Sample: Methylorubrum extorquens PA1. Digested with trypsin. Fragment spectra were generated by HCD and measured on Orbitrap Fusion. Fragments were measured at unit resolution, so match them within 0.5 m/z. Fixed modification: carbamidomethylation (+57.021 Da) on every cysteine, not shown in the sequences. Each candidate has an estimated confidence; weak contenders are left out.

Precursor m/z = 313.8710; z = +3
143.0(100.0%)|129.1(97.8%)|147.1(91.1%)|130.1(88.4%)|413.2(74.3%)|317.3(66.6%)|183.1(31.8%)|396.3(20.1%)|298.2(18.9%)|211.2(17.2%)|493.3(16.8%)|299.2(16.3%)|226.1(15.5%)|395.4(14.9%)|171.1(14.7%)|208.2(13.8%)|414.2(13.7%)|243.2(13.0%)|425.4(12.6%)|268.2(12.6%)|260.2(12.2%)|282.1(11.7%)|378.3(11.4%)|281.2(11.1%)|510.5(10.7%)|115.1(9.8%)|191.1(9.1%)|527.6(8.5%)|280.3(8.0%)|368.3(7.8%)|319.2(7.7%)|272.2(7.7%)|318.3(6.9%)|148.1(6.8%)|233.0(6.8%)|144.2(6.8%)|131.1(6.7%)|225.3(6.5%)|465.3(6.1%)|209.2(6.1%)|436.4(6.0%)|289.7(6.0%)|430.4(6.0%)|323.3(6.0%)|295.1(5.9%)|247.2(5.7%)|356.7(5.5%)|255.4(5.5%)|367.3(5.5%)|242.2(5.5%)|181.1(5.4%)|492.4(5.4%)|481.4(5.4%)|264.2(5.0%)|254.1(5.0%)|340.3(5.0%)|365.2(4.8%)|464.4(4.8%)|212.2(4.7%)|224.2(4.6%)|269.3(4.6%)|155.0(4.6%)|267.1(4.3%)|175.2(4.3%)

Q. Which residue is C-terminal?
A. Lysine, written K.

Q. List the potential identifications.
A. GIKNPIGLK
Estimated probability: 0.99

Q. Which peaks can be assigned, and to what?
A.
m/z 129.1: y_1-H2O
m/z 143.0: a_2
m/z 147.1: y_1
m/z 171.1: b_2
m/z 260.2: y_2
m/z 264.2: y_5 2+
m/z 281.2: b_3-H2O
m/z 282.1: b_3-NH3
m/z 317.3: y_3
m/z 413.2: b_4
m/z 414.2: b_4 isotope